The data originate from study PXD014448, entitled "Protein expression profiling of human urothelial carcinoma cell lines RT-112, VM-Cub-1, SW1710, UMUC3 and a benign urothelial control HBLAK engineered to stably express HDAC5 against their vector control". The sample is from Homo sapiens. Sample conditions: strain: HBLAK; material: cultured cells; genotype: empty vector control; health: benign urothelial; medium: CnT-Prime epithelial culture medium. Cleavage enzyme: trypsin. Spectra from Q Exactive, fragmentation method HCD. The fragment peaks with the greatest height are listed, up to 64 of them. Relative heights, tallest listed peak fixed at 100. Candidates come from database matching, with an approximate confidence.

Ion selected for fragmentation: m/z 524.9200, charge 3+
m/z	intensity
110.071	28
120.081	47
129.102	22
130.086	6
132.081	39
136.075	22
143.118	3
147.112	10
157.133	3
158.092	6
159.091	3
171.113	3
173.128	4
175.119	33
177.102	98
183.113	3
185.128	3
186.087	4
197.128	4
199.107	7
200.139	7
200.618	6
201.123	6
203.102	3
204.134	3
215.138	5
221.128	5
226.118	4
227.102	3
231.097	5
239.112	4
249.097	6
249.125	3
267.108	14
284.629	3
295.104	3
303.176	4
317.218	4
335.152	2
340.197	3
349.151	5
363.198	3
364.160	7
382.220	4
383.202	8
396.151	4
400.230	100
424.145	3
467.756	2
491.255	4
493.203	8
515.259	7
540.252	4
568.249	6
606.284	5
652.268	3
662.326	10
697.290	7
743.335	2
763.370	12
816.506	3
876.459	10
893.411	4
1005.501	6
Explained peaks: 110.071 Imm-H; 120.081 Imm-F; 158.092 y(1)-NH3; 175.119 y(1); 177.102 a(1); 197.128 int(LT-H2O); 199.107 int(PE-CO); 200.618 y(3)++; 215.138 int(LT); 226.118 int(PQ); 227.102 int(PE); 239.112 int(EH-CO); 249.097 int(EH-H2O); 249.125 y(4)-H2O++; 267.108 int(EH); 284.629 b(4)++; 303.176 y(2); 349.151 b(5)++; 364.160 int(PEH); 382.220 y(3)-H2O; 383.202 y(3)-NH3; 396.151 int(EHE); 400.230 y(3); 493.203 int(PEHE); 515.259 y(4); 540.252 a(4); 568.249 b(4); 606.284 int(PEHEL); 662.326 y(5); 697.290 b(5); 763.370 y(6); 876.459 y(7); 893.411 b(7)-H2O; 1005.501 y(8)
Candidate: [Carbamidomethyl]-FPEHELTFDPQR
Assignment confidence: moderate, 65%
Alternative assignments: FPEH[Carbamidomethyl]ELTFDPQR (very low, 5%); another sequence or form (very low, 30%)
The doubt is over which residue is modified.
Neutral mass: 1571.738 Da